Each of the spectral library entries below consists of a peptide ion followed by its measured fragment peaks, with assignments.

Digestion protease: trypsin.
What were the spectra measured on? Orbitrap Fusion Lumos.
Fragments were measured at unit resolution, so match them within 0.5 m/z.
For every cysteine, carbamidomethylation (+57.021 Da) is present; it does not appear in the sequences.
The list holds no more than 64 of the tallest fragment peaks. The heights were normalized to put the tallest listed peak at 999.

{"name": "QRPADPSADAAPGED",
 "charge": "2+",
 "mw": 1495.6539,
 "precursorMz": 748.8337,
 "mz": [187.1,223.1,245.0,251.2,263.1,284.2,320.1,371.2,399.2,417.2,461.1,469.9,488.2,496.4,505.4,540.9,550.5,551.3,558.3,568.3,570.7,594.3,602.7,615.5,619.4,621.4,627.6,646.5,660.3,677.4,678.5,682.1,687.0,688.2,691.6,696.1,696.9,699.3,708.5,714.2,717.4,732.0,733.3,740.0,752.5,823.5,832.5,921.5,929.3,938.5,944.5,966.6,992.5,995.6,1009.5,1035.6,1044.6,1052.6,1062.6,1063.5,1080.5,1140.6,1230.8,1253.8],
 "intensity": [22,24,20,26,25,125,31,21,43,660,20,85,61,23,53,31,20,42,21,281,19,19,25,35,23,19,28,25,21,22,30,29,25,40,21,215,66,24,49,41,20,24,29,130,19,28,26,32,32,107,31,24,53,19,127,67,32,318,97,244,999,83,24,23],
 "label": ["","","y2-H2O","","y2","","y3","","y4-H2O","y4","","b9^2+","y5","","","","","b5-NH3","","b5","","","","","","","","","","","","","","","","","","","","","","","","precursor-H2O^2+","b7","b8","","b9-NH3","","b9","","","b10-NH3","","b10","","y11","a11","b11-H2O","b11-NH3","b11","","",""]}
Certainty: 99%

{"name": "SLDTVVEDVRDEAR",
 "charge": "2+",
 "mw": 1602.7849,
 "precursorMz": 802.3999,
 "mz": [175.1,246.2,373.3,375.2,498.3,619.5,644.9,716.5,741.5,745.6,753.2,758.5,760.6,762.6,769.7,774.4,776.5,780.6,784.5,787.5,790.5,793.6,840.5,843.5,859.5,861.8,864.5,870.2,872.5,904.6,910.6,921.8,928.5,935.5,938.4,941.5,944.7,948.7,954.4,963.6,968.6,972.6,992.6,996.6,1020.5,1028.4,1035.6,1037.4,1041.5,1053.6,1062.5,1065.8,1068.5,1071.6,1088.6,1114.7,1132.6,1170.7,1188.7,1190.7,1229.7,1358.7,1429.8,1446.7],
 "intensity": [214,291,413,211,284,277,999,194,241,370,196,320,221,314,202,198,301,268,268,197,208,614,194,255,204,349,211,200,241,218,227,205,237,284,195,218,228,224,247,411,216,422,210,254,221,280,213,270,377,203,295,204,236,519,310,213,237,233,212,350,429,674,250,246],
 "label": ["y1","y2","","y3","b5-H2O","","y11^2+","a7","","y6","","","","","","","","","","","","precursor-H2O^2+","","y7-NH3","b8","","","","","","","","","","","","","","","","","","","","","","","","","","","","","y9-NH3","y9","b10","","y10-NH3","","","b11","b12","b13",""]}
Certainty: 99%

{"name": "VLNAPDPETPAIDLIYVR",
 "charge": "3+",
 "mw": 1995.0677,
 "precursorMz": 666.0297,
 "mz": [169.3,185.4,213.4,227.4,310.4,327.4,328.4,397.4,398.4,437.4,439.4,485.4,496.4,510.4,521.1,522.3,530.4,531.1,540.4,550.5,572.2,578.5,581.6,593.4,610.4,623.5,635.1,663.6,685.2,691.6,694.6,707.4,708.4,725.4,742.3,754.6,778.5,791.2,800.5,807.3,815.7,819.5,836.5,867.4,885.4,891.6,892.5,902.5,919.5,920.5,936.5,937.5,962.7,969.6,1040.6,1059.7,1088.6,1105.6,1155.6,1160.7,1244.7,1333.7,1368.8,1386.8],
 "intensity": [60,87,94,61,48,141,78,107,176,224,94,55,53,66,155,81,233,262,99,304,93,92,90,58,135,105,190,317,167,133,102,48,93,75,194,62,735,107,52,85,179,63,166,89,81,509,67,52,159,65,50,218,322,147,92,999,64,144,78,154,58,89,52,104],
 "label": ["","","","","b3-NH3","b3","","","b4","y3","","","","","","","y9^2+","","","y4","y10-H2O^2+","","","b6-NH3","b6","","","y5","y12-H2O^2+","","","b7","","","","","y6","y14-H2O^2+","","","","b8-NH3","b8","","","y7","","b17-H2O^2+","b9-H2O","","","b9","y8","","","y9","b11-NH3","b11","","y10","","b13","y12-H2O","y12"]}
Certainty: 99%

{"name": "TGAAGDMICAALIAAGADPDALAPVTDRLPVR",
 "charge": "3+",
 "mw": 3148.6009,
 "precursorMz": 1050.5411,
 "mz": [230.1,416.3,455.2,473.2,511.3,526.7,528.3,562.7,586.3,604.3,640.5,654.6,699.4,717.3,751.6,760.7,790.4,799.5,818.2,854.4,858.6,882.1,888.4,917.8,932.6,945.6,948.6,953.2,956.7,1001.5,1009.8,1019.5,1023.9,1028.8,1035.7,1044.4,1066.4,1087.6,1101.9,1106.8,1113.6,1129.6,1132.6,1137.4,1150.7,1163.8,1195.7,1208.6,1217.5,1242.9,1263.2,1274.0,1278.6,1289.9,1307.9,1339.4,1345.8,1397.1,1425.5,1461.0,1496.2,1501.9,1519.9,1619.8],
 "intensity": [59,24,56,41,24,26,30,24,54,53,74,219,43,53,33,999,22,25,29,28,24,119,22,158,21,22,26,315,21,32,265,45,32,24,62,29,222,26,278,31,23,49,41,266,23,22,21,32,743,42,25,344,23,26,75,203,23,127,304,96,26,55,160,26],
 "label": ["b3","","b6-H2O","b6","","","","","b7-H2O","b7","y5","y12^2+","b8-H2O","b8","","y14^2+","","","y15^2+","","","y17^2+","","y18^2+","","","","y19^2+","","b11-H2O","y20^2+","b11","","","y9-NH3","","y21^2+","","y22^2+","","","","b12","y23^2+","","","","","y24^2+","","","y25^2+","","y12-H2O","y12","y26^2+","","y27^2+","y28^2+","y29^2+","","y14-H2O","y14",""]}
Certainty: 99%

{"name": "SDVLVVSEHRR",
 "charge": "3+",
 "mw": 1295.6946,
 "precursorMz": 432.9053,
 "mz": [157.0,171.2,173.2,175.1,185.2,203.1,213.2,234.7,256.1,302.2,312.4,328.2,334.3,343.0,352.9,369.2,383.5,384.3,392.3,397.3,411.4,415.2,416.4,423.7,424.5,427.4,442.0,451.4,457.4,468.3,477.4,480.6,486.8,489.6,490.3,498.5,505.1,508.4,510.3,512.9,518.9,527.5,528.3,539.1,548.0,553.4,580.3,597.3,605.5,609.3,624.3,667.3,684.4,708.4,723.5,726.5,766.4,783.4,821.6,839.5,865.5,882.5,920.6,938.6],
 "intensity": [59,13,22,97,41,71,37,27,15,76,24,12,13,38,12,23,39,16,202,12,11,30,11,11,15,19,594,19,17,49,12,12,14,78,16,999,11,15,17,19,12,13,17,57,714,15,15,21,209,14,11,83,38,18,12,21,70,37,24,22,37,25,19,19],
 "label": ["","","","y1 or a2","","b2","","y3^2+","","b3","","","","y5^2+","","","","","y6^2+","","","","","","","","y7^2+","","","y3","","","","","","y8^2+","","","","","","","","","y9^2+","","","y4","y10^2+","","","y5-NH3","y5","","","","y6-NH3","y6","","","y7-NH3","y7","",""]}
Certainty: 99%

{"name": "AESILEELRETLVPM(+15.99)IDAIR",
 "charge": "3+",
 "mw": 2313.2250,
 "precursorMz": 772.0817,
 "mz": [201.2,215.1,270.2,288.2,344.2,359.3,383.2,416.4,484.4,571.5,583.5,587.5,600.4,627.5,636.3,712.5,715.5,717.4,734.5,741.6,750.8,754.4,767.5,783.5,813.5,831.5,836.7,839.5,841.5,853.4,866.6,869.0,871.5,901.1,925.4,926.2,930.6,942.6,955.5,957.7,970.5,982.4,999.6,1011.5,1013.8,1025.8,1043.5,1057.8,1068.6,1112.6,1118.6,1121.7,1143.9,1170.6,1183.6,1253.7,1259.7,1271.7,1356.9,1384.8,1406.8,1455.9,1483.9,1535.9],
 "intensity": [143,116,107,103,156,105,138,641,179,104,127,166,118,184,106,185,183,108,125,152,122,154,810,150,140,999,162,104,130,133,127,243,117,474,169,308,298,122,338,729,149,136,107,137,147,444,144,616,138,154,224,142,119,107,137,197,134,211,104,562,139,217,541,114],
 "label": ["b2","","b3-H2O or y2-H2O","b3 or y2","","y3","b4-H2O","y7^2+","","","","y5","","b11-H2O^2+","b11^2+","","y12^2+","","y6","","","b7-H2O","","","y7-H2O","y7","y14^2+","","","","","","","y15^2+","","","y8","","","y16^2+","","","","","","","y9","y18^2+","","","","","","b10","","b11-H2O","","b11","","b12","","","b13",""]}
Certainty: 99%